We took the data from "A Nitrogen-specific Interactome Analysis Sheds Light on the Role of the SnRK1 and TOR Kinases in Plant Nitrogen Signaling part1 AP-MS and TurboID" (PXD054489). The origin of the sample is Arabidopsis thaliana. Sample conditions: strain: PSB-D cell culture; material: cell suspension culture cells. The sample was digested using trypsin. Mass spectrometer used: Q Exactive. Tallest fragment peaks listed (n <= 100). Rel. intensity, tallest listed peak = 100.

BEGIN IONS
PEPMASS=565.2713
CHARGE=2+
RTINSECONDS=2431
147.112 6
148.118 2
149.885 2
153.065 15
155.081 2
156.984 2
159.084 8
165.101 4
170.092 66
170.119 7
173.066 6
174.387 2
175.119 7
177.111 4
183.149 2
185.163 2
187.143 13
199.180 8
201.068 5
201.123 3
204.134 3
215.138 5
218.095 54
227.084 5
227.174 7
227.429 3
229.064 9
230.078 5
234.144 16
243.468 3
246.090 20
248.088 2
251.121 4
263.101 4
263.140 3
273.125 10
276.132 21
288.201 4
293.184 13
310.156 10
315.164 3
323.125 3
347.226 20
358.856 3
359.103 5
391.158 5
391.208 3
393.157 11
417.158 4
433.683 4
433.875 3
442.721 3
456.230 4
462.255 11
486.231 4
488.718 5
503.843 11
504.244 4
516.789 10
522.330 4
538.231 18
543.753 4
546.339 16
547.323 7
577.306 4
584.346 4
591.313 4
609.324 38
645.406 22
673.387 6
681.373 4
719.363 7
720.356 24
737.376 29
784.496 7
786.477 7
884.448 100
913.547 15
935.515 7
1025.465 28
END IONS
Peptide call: NMFQFDISK
ID confidence: tentative, 50%
Other candidates: NMFQFDLSK (tentative, 50%)
The sequence fits with Ile and with Leu.
Peaks accounted for under the best match: 147.11 is y1; 201.12 is int IS; 218.10 is a2; 229.06 is b2-NH3; 234.14 is y2; 246.09 is b2; 263.10 is int FD; 276.13 is int FQ; 347.23 is y3; 391.16 is int QFD; 393.16 is b3; 442.72 is y7++; 462.26 is y4; 504.24 is int QFDI; 538.23 is int FQFD; 591.31 is y5-H2O; 609.32 is y5; 719.36 is y6-H2O; 720.36 is y6-NH3; 737.38 is y6; 884.45 is y7